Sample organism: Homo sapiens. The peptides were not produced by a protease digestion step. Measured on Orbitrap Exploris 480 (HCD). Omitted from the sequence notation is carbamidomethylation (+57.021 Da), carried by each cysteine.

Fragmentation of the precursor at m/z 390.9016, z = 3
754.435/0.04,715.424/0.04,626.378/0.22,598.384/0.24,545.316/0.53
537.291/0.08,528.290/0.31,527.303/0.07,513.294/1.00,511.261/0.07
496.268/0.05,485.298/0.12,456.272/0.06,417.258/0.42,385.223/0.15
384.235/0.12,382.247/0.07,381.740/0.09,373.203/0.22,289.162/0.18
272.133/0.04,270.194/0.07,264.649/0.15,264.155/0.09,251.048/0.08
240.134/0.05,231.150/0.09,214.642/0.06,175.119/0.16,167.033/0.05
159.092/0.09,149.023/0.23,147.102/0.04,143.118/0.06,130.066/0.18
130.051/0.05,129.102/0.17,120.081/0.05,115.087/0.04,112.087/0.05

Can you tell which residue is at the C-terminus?
Arginine, written R.

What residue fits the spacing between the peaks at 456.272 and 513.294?
The match is glycine (G): gap 57.022, residue mass 57.021.

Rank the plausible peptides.
#1 RLWGIQKNR - 99%

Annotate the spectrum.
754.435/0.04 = b6+,715.424/0.04 = y6+,626.378/0.22 = b5+,598.384/0.24 = a5+,545.316/0.53 = y4+
537.291/0.08 = ?,528.290/0.31 = y4-NH3+,527.303/0.07 = y4-H2O+,513.294/1.00 = b4+,511.261/0.07 = ?
496.268/0.05 = b4-NH3+,485.298/0.12 = a4+,456.272/0.06 = b3+,417.258/0.42 = y3+,385.223/0.15 = precursor-NH3+++
384.235/0.12 = ?,382.247/0.07 = ?,381.740/0.09 = ?,373.203/0.22 = ?,289.162/0.18 = y2+
272.133/0.04 = y2-NH3+,270.194/0.07 = b2+,264.649/0.15 = y4-NH3++,264.155/0.09 = ?,251.048/0.08 = ?
240.134/0.05 = ?,231.150/0.09 = ?,214.642/0.06 = ?,175.119/0.16 = y1+,167.033/0.05 = ?
159.092/0.09 = imm. W,149.023/0.23 = ?,147.102/0.04 = ?,143.118/0.06 = ?,130.066/0.18 = ?
130.051/0.05 = ?,129.102/0.17 = ?,120.081/0.05 = ?,115.087/0.04 = ?,112.087/0.05 = imm. R-NH3

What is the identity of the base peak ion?
The peak at m/z 513.294 is the ion b4+, which here means the first 4 residues (RLWG), charge 1+.

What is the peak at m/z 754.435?
At m/z 754.435 the ion is b6+, which denotes the first 6 residues (RLWGIQ), charge 1+.

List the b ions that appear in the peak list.
b2, b3, b4, b5 and b6.